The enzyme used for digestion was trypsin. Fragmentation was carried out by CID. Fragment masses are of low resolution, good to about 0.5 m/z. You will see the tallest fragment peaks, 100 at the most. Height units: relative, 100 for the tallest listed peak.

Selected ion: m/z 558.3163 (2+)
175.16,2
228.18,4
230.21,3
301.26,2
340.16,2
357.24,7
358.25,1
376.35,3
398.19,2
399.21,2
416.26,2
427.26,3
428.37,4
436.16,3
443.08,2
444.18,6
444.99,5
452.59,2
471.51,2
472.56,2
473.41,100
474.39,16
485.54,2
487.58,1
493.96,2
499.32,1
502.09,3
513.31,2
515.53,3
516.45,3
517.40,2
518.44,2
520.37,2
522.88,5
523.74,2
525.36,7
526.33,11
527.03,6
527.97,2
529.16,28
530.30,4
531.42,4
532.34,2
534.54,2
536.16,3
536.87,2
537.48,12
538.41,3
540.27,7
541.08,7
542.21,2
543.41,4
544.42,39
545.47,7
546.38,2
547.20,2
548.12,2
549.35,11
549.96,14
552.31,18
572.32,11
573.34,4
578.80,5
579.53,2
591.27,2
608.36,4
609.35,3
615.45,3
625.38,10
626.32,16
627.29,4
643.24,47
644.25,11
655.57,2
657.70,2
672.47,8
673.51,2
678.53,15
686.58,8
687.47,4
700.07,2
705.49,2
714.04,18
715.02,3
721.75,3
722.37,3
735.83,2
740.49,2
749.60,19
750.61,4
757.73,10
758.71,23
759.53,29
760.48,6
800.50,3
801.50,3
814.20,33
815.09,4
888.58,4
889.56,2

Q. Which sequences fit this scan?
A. LNESQAPK[+229.1629]
Confidence: near certain

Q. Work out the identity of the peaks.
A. b2 = 228.18 | b3 = 357.24 | y1 = 376.35 | b4-17 = 427.26 | b4 = 444.18 | y2 = 473.41 | y2+i = 474.39 | y3-18 = 526.33 | y3 = 544.42 | y3+i = 545.47 | parent-18^2 = 549.35 | b5 = 572.32 | b5+i = 573.34 | b6-18 = 625.38 | b6-17 = 626.32 | b6-17+i = 627.29 | b6 = 643.24 | b6+i = 644.25 | y4 = 672.47 | y4+i = 673.51 | b7-18 = 722.37 | y5 = 759.53 | y5+i = 760.48 | y6 = 888.58 | y6+i = 889.56

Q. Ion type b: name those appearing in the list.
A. b2, b3, b4, b5 and b6.

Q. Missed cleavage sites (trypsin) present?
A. Zero missed sites.